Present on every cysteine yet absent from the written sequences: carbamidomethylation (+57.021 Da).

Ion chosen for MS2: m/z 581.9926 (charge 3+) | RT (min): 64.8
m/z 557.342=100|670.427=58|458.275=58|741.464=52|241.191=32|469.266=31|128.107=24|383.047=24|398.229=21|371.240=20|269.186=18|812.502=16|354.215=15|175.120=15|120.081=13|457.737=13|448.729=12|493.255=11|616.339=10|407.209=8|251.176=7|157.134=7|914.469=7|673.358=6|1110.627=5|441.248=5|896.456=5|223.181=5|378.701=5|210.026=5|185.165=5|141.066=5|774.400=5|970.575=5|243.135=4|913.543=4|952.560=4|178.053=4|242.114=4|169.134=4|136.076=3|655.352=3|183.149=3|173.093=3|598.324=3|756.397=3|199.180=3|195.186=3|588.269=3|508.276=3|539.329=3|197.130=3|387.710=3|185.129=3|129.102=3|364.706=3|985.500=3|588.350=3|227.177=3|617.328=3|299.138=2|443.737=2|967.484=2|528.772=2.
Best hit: [Acetyl]-LLEAFGTGTAAIVSPVR
How sure: 0.80
Measured neutral mass: 1742.956 Da
Peak labels: 120.081 -> imm. F, 128.107 -> a1, 157.134 -> internal-AI-28, 169.134 -> internal-PV-28, 173.093 -> internal-TA, 175.120 -> y1, 185.129 -> internal-AI, 197.130 -> internal-PV, 241.191 -> a2, 243.135 -> internal-LE, 251.176 -> b2-18, 269.186 -> b2, 354.215 -> y3-17, 371.240 -> y3, 398.229 -> b3, 441.248 -> y4-17, 458.275 -> y4, 469.266 -> b4, 539.329 -> y5-18, 557.342 -> y5, 598.324 -> b5-18, 616.339 -> b5, 655.352 -> b6-18, 670.427 -> y6, 673.358 -> b6, 741.464 -> y7, 756.397 -> b7-18, 774.400 -> b7, 812.502 -> y8, 913.543 -> y9, 914.469 -> b9-18, 952.560 -> y10-18, 970.575 -> y10, 985.500 -> b10-18, 1110.627 -> y12-18

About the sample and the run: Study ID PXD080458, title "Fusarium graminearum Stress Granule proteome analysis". Species: Fusarium graminearum. The sample: extract: stress granule-enriched fraction. Protease used: trypsin. MS used: Q Exactive.